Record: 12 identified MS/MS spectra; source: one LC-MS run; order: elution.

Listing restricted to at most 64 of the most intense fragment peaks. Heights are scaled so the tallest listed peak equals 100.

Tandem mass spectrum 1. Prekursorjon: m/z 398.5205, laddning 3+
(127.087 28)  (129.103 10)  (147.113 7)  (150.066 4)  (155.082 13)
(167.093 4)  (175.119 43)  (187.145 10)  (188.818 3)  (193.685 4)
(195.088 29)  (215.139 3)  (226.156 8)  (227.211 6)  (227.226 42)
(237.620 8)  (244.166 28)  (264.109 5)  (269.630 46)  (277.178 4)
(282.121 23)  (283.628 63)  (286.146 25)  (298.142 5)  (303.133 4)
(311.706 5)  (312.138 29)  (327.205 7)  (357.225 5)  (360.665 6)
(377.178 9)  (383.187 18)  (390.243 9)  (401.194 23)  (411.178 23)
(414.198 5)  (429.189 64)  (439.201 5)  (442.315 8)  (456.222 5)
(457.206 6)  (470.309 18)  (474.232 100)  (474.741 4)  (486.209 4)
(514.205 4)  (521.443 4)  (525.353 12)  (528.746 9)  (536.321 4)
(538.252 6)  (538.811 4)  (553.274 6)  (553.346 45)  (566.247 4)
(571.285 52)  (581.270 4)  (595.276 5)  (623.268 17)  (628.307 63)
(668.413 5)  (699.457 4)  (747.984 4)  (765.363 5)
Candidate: HGSFHGPPSDR
How sure: near certain, 99%
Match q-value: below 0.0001
From protein: Hi37 (si:ch211-114c12.2, Q6DRQ1)
Order not shown by the fragments: S9-D10
Fragment annotation: 127.087 internal-GP-CO, 155.082 internal-GP, 167.093 a2, 175.119 y1, 195.088 b2, 237.620 y4++, 264.109 b3-H2O, 282.121 b3, 283.628 b5++, 286.146 y5++, 303.133 b6-H2O++, 312.138 b6++, 360.665 b7++, 377.178 y3, 383.187 y7++, 401.194 a4, 411.178 b4-H2O, 429.189 b4, 456.222 y4-H2O, 457.206 y4-NH3, 474.232 y4, 528.746 y10++, 538.252 a5, 553.274 y5-H2O, 566.247 b5, 571.285 y5, 595.276 a6, 623.268 b6, 628.307 y6, 765.363 y7

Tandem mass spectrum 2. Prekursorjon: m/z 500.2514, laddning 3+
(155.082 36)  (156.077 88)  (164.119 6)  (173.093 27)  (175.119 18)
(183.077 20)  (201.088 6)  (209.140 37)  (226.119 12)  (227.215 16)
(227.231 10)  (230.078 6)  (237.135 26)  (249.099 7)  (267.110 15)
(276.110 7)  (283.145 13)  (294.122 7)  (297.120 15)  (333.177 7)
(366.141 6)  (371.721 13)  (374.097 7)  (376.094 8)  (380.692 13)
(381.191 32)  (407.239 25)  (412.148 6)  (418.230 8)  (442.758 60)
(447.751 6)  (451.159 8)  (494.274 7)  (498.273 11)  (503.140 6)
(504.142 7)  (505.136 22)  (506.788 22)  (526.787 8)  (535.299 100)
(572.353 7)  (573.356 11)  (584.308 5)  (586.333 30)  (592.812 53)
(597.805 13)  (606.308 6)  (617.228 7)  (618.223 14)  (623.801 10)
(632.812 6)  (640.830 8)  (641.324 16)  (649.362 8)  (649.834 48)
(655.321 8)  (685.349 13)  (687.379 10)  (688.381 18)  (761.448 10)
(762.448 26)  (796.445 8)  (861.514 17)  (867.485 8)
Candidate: EANDGQAARPNLSR
How sure: near certain, 99%
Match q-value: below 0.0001
From protein: Protein transport protein sec16 (sec16a, A0A8M3B225)
Order not shown by the fragments: P10-S13
Fragment annotation: 173.093 a2, 175.119 y1, 183.077 b2-H2O, 201.088 b2, 230.078 internal-ND, 297.120 b3-H2O, 371.721 y6++, 407.239 y7++, 412.148 b4-H2O, 442.758 y8++, 498.273 y9-NH3++, 506.788 y9++, 526.787 y10-NH3++, 535.299 y10++, 586.333 y5, 592.812 y11++, 640.830 y12-H2O++, 641.324 y12-NH3++, 649.834 y12++, 685.349 y13++, 796.445 y7-NH3, 867.485 y8-NH3

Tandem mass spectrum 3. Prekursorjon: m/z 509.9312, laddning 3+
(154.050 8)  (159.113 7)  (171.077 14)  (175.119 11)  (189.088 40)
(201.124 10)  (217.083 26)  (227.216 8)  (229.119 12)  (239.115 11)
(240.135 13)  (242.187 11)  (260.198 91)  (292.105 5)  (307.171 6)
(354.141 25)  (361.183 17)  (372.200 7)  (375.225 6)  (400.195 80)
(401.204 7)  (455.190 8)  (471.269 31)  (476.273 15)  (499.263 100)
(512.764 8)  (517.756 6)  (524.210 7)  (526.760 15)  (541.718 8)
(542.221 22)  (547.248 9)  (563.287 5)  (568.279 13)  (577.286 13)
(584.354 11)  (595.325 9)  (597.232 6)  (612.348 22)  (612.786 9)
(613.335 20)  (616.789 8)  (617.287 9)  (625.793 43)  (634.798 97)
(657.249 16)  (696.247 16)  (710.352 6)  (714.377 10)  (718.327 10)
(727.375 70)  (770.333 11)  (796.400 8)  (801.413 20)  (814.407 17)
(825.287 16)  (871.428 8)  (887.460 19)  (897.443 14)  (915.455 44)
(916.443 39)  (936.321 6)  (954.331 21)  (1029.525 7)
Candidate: RGGEVLDSTHTDIK
How sure: near certain, 99%
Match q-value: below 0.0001
From protein: ATP-dependent clpX-like chaperone, mitochondrial (clpxa, A0A8M9QBU1)
Order not shown by the fragments: R1-E4, I13-K14
Fragment annotation: 171.077 internal-ST-H2O, 189.088 internal-ST, 201.124 internal-EV-CO, 217.083 internal-TD, 229.119 internal-EV, 239.115 internal-TH, 242.187 y2-H2O, 260.198 y2, 307.171 y5++, 354.141 internal-HTD, 372.200 a4, 375.225 y3, 400.195 b4, 455.190 internal-THTD, 471.269 a5, 476.273 y4, 499.263 b5, 517.756 b10-H2O++, 526.760 b10++, 568.279 b11-H2O++, 577.286 b11++, 584.354 a6, 595.325 b6-NH3, 612.348 b6, 613.335 y5, 625.793 b12-H2O++, 634.798 b12++, 710.352 b7-NH3, 714.377 y6, 727.375 b7, 796.400 b8-H2O, 801.413 y7, 814.407 b8, 887.460 a9, 897.443 b9-H2O, 915.455 b9, 916.443 y8, 1029.525 y9

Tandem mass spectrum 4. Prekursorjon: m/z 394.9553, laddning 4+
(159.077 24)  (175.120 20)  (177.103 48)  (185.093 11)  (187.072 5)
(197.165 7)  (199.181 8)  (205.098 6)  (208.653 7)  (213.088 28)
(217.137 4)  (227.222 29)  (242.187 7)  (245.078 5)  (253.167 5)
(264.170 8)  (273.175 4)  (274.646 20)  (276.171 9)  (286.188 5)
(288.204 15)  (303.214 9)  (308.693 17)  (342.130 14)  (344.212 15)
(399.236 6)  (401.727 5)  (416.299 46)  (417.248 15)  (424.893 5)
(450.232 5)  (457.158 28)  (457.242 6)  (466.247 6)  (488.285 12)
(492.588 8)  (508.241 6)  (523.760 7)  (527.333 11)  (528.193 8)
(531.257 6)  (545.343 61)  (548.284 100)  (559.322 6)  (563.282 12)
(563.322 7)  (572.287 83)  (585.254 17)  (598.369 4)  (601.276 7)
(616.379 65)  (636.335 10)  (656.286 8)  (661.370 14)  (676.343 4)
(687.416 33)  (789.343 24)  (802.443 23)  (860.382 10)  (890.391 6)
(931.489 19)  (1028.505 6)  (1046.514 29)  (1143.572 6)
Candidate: TGFKPDEDAAELRK
How sure: near certain, 99%
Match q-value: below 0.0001
From protein: Annexin (anxa3b, Q5U369)
Order not shown by the fragments: R13-K14
Fragment annotation: 159.077 b2, 177.103 internal-GF-CO, 185.093 internal-PD-CO, 187.072 internal-DA, 205.098 internal-GF, 208.653 y3++, 213.088 internal-PD, 245.078 internal-DE, 264.170 y4-H2O++, 273.175 y4++, 276.171 internal-FK, 286.188 y2-NH3, 303.214 y2, 308.693 y5++, 342.130 internal-PDE, 344.212 y6++, 399.236 internal-ELR, 401.727 y7++, 416.299 y3, 457.158 internal-PDED, 457.242 y8-H2O++, 466.247 y8++, 492.588 y13+++, 523.760 y9++, 527.333 y4-H2O, 528.193 internal-PDEDA, 545.343 y4, 563.282 y10-H2O++, 572.287 y10++, 598.369 y5-H2O, 616.379 y5, 636.335 y11++, 687.416 y6, 802.443 y7, 890.391 b8, 931.489 y8, 1028.505 y9-H2O, 1046.514 y9, 1143.572 y10

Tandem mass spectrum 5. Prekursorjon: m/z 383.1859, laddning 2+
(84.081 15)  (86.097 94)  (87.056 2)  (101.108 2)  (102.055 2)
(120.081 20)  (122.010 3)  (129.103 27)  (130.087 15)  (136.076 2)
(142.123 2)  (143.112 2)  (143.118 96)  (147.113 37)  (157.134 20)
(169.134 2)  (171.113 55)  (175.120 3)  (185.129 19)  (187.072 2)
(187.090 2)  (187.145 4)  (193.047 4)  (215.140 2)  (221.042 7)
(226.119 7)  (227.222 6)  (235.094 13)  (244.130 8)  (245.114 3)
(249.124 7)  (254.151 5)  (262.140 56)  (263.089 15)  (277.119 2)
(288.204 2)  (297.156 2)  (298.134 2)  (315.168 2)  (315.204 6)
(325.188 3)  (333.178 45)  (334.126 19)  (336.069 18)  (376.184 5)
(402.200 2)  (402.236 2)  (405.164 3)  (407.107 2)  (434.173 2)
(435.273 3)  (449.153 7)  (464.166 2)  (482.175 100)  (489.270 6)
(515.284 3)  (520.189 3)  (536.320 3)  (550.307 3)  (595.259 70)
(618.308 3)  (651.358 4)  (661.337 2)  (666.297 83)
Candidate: VAIC[+45.9877]ADK
How sure: very likely, 90%
From protein: Unconventional myosin-Ic (myo1cb, A0A286Y9H2)
Fragment annotation: 84.081 immonium K-NH3, 86.097 immonium L/I, 101.108 immonium K, 129.103 y1-H2O, 130.087 y1-NH3, 143.118 a2, 147.113 y1, 157.134 internal-AI-CO, 171.113 b2, 185.129 internal-AI, 187.072 internal-AD, 193.047 internal-C[+45.9877]A-CO, 221.042 internal-C[+45.9877]A, 235.094 internal-IC[+45.9877]-CO, 244.130 y2-H2O, 245.114 y2-NH3, 262.140 y2, 263.089 internal-IC[+45.9877], 298.134 y5++, 315.168 y3-H2O, 333.178 y3, 334.126 internal-AIC[+45.9877], 336.069 internal-C[+45.9877]AD, 405.164 internal-AIC[+45.9877]A, 449.153 internal-IC[+45.9877]AD, 464.166 y4-H2O, 482.175 y4, 595.259 y5, 666.297 y6

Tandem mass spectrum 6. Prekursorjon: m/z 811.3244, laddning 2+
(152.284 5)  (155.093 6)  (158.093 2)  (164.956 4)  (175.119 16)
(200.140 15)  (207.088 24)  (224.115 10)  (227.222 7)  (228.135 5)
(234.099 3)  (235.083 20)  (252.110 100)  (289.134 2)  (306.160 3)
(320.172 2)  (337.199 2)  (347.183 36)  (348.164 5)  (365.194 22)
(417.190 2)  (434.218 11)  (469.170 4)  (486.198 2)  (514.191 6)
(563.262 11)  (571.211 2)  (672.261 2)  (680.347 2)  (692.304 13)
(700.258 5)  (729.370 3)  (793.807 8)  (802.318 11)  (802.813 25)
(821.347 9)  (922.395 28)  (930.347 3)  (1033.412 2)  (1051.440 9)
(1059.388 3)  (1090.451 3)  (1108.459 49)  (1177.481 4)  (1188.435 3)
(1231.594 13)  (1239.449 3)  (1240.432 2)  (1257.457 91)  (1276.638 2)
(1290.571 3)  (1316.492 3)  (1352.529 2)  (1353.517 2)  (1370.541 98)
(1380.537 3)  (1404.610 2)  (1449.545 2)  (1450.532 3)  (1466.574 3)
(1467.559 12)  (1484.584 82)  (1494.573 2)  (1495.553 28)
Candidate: HNLC[+45.9877]GETEEEQMR
How sure: very likely, 90%
From protein: glutathione transferase (gstm.1, Q6PFJ6)
Fragment annotation: 158.093 y1-NH3, 175.119 y1, 200.140 internal-NL-CO, 224.115 a2, 228.135 internal-NL, 234.099 b2-H2O, 235.083 b2-NH3, 252.110 b2, 289.134 y2-NH3, 306.160 y2, 337.199 a3, 347.183 b3-H2O, 348.164 b3-NH3, 365.194 b3, 417.190 y3-NH3, 434.218 y3, 486.198 a4, 514.191 b4, 563.262 y4, 571.211 b5, 672.261 a6, 692.304 y5, 700.258 b6, 802.318 precursor-H2O++, 802.813 precursor-NH3++, 821.347 y6, 922.395 y7, 930.347 b8, 1051.440 y8, 1059.388 b9, 1090.451 y9-H2O, 1108.459 y9, 1188.435 b10, 1239.449 y10-H2O, 1240.432 y10-NH3, 1257.457 y10, 1316.492 b11, 1352.529 y11-H2O, 1353.517 y11-NH3, 1370.541 y11, 1466.574 y12-H2O, 1467.559 y12-NH3, 1484.584 y12

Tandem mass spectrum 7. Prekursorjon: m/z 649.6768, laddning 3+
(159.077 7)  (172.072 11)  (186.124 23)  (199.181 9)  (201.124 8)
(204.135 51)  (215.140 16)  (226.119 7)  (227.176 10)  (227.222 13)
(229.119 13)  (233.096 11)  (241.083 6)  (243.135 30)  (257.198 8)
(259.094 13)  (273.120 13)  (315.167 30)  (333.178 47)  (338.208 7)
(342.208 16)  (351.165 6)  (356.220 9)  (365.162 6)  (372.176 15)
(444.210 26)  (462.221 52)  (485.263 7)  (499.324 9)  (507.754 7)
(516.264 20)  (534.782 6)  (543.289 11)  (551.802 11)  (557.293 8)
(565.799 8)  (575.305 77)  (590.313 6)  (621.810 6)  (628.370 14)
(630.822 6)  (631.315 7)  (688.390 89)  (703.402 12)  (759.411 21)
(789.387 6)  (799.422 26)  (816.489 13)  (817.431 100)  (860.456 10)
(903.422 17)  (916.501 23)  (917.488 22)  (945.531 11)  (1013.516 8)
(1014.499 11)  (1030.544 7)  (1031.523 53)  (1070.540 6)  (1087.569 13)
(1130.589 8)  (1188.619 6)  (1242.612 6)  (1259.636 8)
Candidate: KKLEEMTGNVELLEEGK
How sure: near certain, 99%
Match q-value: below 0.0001
From protein: Myosin-11a isoform X1 (myh11a, A0A8M9QFE6)
Order not shown by the fragments: L3-E4, G16-K17
Fragment annotation: 159.077 internal-TG, 172.072 internal-GN, 186.124 y2-H2O, 199.181 internal-LL-CO, 201.124 internal-VE-CO, 204.135 y2, 215.140 internal-LE-CO, 227.176 internal-LL, 229.119 internal-VE, 233.096 internal-MT, 241.083 internal-EE-H2O, 243.135 internal-LE, 257.198 b2, 259.094 internal-EE, 273.120 internal-TGN, 315.167 y3-H2O, 333.178 y3, 338.208 internal-ELL-H2O, 356.220 internal-ELL, 372.176 internal-LEE, 444.210 y4-H2O, 462.221 y4, 485.263 internal-ELLE, 499.324 b4, 507.754 b9-NH3++, 516.264 b9++, 557.293 y5-H2O, 565.799 b10++, 575.305 y5, 621.810 b11-NH3++, 628.370 b5, 688.390 y6, 759.411 b6, 799.422 y7-H2O, 817.431 y7, 860.456 b7, 916.501 y8, 1013.516 b9-H2O, 1014.499 b9-NH3, 1030.544 y9, 1031.523 b9, 1070.540 y10-NH3, 1087.569 y10, 1130.589 b10, 1188.619 y11, 1242.612 b11-NH3, 1259.636 b11

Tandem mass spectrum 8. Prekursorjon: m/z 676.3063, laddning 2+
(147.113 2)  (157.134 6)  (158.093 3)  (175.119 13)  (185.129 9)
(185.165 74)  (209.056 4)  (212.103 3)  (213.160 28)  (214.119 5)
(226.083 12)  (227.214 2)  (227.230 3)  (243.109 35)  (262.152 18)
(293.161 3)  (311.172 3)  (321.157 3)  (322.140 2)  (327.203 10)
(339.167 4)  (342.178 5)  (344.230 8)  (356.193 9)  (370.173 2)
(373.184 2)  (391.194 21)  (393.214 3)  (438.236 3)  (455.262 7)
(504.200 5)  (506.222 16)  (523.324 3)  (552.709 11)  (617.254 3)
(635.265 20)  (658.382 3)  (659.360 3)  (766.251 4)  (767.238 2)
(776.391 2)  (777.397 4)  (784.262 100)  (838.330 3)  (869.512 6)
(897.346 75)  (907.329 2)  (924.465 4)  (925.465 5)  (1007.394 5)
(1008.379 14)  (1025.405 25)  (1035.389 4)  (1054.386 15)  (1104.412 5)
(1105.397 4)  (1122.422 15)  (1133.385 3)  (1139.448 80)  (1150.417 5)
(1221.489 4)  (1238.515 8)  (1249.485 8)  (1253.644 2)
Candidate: LVNQLC[+45.9877]EDESR
How sure: very likely, 90%
From protein: Uncharacterized protein col28a2b (col28a2b, A0AC58JT59)
Fragment annotation: 158.093 y1-NH3, 175.119 y1, 185.165 a2, 213.160 b2, 214.119 internal-VN, 243.109 internal-NQ, 262.152 y2, 327.203 b3, 342.178 internal-VNQ, 356.193 internal-NQL, 373.184 y3-H2O, 391.194 y3, 438.236 b4-NH3, 455.262 b4, 504.200 y8-H2O++, 506.222 y4, 617.254 y5-H2O, 635.265 y5, 766.251 y6-H2O, 767.238 y6-NH3, 784.262 y6, 897.346 y7, 1007.394 y8-H2O, 1008.379 y8-NH3, 1025.405 y8, 1122.422 y9-NH3, 1139.448 y9, 1221.489 y10-NH3, 1238.515 y10

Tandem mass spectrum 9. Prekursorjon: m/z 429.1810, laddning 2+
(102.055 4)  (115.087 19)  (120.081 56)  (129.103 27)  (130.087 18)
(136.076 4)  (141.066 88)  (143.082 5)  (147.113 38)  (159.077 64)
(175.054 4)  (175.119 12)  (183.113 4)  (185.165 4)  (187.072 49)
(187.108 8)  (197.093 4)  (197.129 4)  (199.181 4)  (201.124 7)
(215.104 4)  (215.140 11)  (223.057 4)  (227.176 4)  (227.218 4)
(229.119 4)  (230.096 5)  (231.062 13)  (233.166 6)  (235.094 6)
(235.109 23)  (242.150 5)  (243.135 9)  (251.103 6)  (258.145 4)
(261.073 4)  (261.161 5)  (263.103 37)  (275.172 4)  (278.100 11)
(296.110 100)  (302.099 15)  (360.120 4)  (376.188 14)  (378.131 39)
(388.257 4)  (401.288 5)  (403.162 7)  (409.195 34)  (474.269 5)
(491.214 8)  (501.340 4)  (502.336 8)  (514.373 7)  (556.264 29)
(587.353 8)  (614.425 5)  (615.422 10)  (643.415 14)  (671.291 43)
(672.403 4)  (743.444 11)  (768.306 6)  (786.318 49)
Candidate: ADDFLC[+45.9877]K
How sure: very likely, 90%
From protein: Uncharacterized protein si:dkey-88l16.3 isoform X1 (si:dkey-88l16.3, A0AC58GLH5)
Fragment annotation: 120.081 immonium F, 129.103 y1-H2O, 130.087 y1-NH3, 147.113 y1, 159.077 a2, 187.072 b2, 231.062 internal-DD, 233.166 internal-FL-CO, 235.109 internal-DF-CO, 261.161 internal-FL, 263.103 internal-DF, 278.100 y2-H2O, 296.110 y2, 302.099 b3, 376.188 internal-DFL, 378.131 internal-DDF, 409.195 y3, 491.214 internal-DDFL, 556.264 y4, 671.291 y5, 768.306 y6-H2O, 786.318 y6

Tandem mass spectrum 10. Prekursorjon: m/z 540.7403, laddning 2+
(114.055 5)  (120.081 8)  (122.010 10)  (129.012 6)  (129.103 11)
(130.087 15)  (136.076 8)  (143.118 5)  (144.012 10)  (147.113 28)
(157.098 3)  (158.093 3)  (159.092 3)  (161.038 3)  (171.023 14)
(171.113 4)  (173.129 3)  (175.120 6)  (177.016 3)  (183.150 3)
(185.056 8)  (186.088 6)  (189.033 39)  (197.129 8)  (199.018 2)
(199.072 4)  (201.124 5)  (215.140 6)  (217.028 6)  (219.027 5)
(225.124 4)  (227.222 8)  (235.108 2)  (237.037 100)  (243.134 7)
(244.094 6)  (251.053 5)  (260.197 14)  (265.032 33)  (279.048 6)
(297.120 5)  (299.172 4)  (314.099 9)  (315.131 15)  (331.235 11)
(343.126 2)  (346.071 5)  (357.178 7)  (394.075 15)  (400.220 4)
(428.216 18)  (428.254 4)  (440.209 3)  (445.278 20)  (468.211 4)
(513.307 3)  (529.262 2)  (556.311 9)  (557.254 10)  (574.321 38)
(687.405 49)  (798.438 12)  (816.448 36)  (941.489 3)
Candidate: DC[+45.9877]ELENAIK
How sure: very likely, 90%
Fragment annotation: 129.103 y1-H2O, 130.087 y1-NH3, 147.113 y1, 158.093 internal-NA-CO, 186.088 internal-NA, 215.140 internal-EL-CO, 225.124 internal-EL-H2O, 237.037 a2, 243.134 internal-EL, 244.094 internal-EN, 251.053 internal-C[+45.9877]E-CO, 260.197 y2, 265.032 b2, 279.048 internal-C[+45.9877]E, 297.120 internal-ENA-H2O, 299.172 internal-NAI, 315.131 internal-ENA, 331.235 y3, 357.178 internal-LEN, 394.075 b3, 428.216 internal-LENA, 428.254 y4-NH3, 445.278 y4, 556.311 y5-H2O, 574.321 y5, 687.405 y6, 798.438 y7-H2O, 816.448 y7

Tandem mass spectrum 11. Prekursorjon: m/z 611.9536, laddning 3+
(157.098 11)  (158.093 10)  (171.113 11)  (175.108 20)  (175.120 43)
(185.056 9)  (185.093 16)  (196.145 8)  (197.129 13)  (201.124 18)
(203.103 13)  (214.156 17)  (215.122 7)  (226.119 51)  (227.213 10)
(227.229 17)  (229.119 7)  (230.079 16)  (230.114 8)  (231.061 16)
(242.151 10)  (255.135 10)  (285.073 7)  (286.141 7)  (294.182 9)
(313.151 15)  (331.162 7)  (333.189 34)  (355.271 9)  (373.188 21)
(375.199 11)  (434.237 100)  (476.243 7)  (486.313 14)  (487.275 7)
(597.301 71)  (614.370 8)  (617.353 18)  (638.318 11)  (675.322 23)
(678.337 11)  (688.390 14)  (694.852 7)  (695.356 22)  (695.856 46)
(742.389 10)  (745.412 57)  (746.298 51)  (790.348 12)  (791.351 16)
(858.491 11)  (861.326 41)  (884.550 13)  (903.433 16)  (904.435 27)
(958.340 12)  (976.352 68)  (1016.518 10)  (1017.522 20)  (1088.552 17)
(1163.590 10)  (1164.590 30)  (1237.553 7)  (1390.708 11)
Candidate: KLLMMAGIDDC[+45.9877]YTSAR
How sure: very likely, 90%
From protein: Small ribosomal subunit protein uS5 (rps2, Q6NWC3)
Fragment annotation: 158.093 y1-NH3, 171.113 internal-GI, 175.120 y1, 201.124 internal-ID-CO, 229.119 internal-ID, 231.061 internal-DD, 242.151 internal-AGI, 286.141 internal-GID, 333.189 y3, 355.271 b3, 434.237 y4, 486.313 b4, 597.301 y5, 617.353 b5, 688.390 b6, 745.412 b7, 746.298 y6, 858.491 b8, 861.326 y7, 958.340 y8-H2O, 976.352 y8, 1088.552 b10, 1237.553 b11

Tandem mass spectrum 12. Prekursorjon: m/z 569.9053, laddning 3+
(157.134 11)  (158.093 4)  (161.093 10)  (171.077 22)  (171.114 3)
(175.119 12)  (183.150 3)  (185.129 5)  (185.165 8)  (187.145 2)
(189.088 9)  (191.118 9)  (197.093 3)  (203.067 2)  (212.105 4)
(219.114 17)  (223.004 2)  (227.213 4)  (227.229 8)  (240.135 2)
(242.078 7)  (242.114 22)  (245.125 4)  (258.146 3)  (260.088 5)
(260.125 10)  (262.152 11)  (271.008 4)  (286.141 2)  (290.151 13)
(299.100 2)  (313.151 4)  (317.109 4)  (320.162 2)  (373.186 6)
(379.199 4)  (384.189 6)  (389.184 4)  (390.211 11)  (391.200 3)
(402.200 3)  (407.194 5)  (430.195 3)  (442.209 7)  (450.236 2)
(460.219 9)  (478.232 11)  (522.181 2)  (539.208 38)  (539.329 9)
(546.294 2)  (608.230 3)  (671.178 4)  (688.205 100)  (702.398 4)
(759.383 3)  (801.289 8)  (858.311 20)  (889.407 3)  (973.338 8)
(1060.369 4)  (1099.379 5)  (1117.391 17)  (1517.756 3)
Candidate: STAFAIGSDGLC[+45.9877]C[+45.9877]QSR
How sure: very likely, 90%
From protein: ATP-dependent RNA helicase (ddx1, F1R2L8)
Fragment annotation: 157.134 internal-AI-CO, 158.093 y1-NH3, 161.093 a2, 171.077 b2-H2O, 171.114 internal-IG, 175.119 y1, 185.129 internal-AI, 189.088 b2, 191.118 internal-AF-CO, 203.067 internal-SD, 219.114 internal-AF, 240.135 internal-IGS-H2O, 242.078 internal-GSD-H2O, 242.114 b3-H2O, 245.125 y2-NH3, 258.146 internal-IGS, 260.088 internal-GSD, 260.125 b3, 262.152 y2, 286.141 internal-DGL, 290.151 internal-AFA, 317.109 internal-GSDG, 320.162 internal-TAF, 373.186 y3-NH3, 379.199 a4, 389.184 b4-H2O, 390.211 y3, 391.200 internal-TAFA, 407.194 b4, 450.236 a5, 460.219 b5-H2O, 478.232 b5, 522.181 y4-NH3, 539.208 y4, 671.178 y5-NH3, 688.205 y5, 801.289 y6, 858.311 y7, 889.407 b10-H2O, 973.338 y8, 1060.369 y9, 1099.379 y10-H2O, 1117.391 y10

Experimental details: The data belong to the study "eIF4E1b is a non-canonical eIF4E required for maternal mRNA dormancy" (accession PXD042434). Biological source: Danio rerio. Cleavage enzyme: trypsin. Ion dissociation was performed by HCD.